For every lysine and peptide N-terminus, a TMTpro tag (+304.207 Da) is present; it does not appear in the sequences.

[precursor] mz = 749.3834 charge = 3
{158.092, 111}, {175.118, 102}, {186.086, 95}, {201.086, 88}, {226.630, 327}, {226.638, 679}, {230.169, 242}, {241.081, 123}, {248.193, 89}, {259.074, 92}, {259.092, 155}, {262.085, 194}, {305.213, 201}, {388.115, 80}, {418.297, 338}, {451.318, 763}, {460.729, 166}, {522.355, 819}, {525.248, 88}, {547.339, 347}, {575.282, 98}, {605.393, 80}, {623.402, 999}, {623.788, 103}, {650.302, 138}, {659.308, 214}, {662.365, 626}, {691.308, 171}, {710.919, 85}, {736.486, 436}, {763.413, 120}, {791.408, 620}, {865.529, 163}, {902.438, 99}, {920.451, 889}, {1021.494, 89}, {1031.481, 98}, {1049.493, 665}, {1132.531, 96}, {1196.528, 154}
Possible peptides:
- LEDEEEM(ox)NAELTAK - 99%
Mods: oxidation on M7
Chemical formula: C82[13C]14H158N18[15N]4O36S
Precursor mass error: +0.1 ppm
Matched intensity: 76%
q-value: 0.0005
Neutral mass: 2245.128 Da
Residues whose order the peaks leave open: N8-A9
Fragment assignments: 158.09 -> NA-CO internal | 186.09 -> NA internal | 201.09 -> AE internal | 241.08 -> EE-H2O internal | 259.09 -> EE internal | 262.09 -> M(ox)N internal | 305.21 -> intact tag | 418.30 -> b1 | 451.32 -> y1 | 522.36 -> y2 | 547.34 -> b2 | 605.39 -> y3-H2O | 623.40 -> y3 | 662.37 -> b3 | 736.49 -> y4 | 763.41 -> a4 | 791.41 -> b4 | 865.53 -> y5 | 902.44 -> b5-H2O | 920.45 -> b5 | 1021.49 -> a6 | 1031.48 -> b6-H2O | 1049.49 -> b6 | 1132.53 -> b7-CH4SO | 1196.53 -> b7

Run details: Origin (species): Mus musculus. Tissue fractions run on short gels, in-gel trypsin digestion, 18-plex TMT labelling, basic pH reverse phase fractionation, nano C18 LC-MS/MS (90 min gradient) on Orbitrap Exploris 480, data-dependent HCD. Conditions of this sample: run type: fraction series; material: soleus muscle; fraction: 30. Protease for the digest: trypsin. Acquired on Orbitrap Exploris 480 with HCD.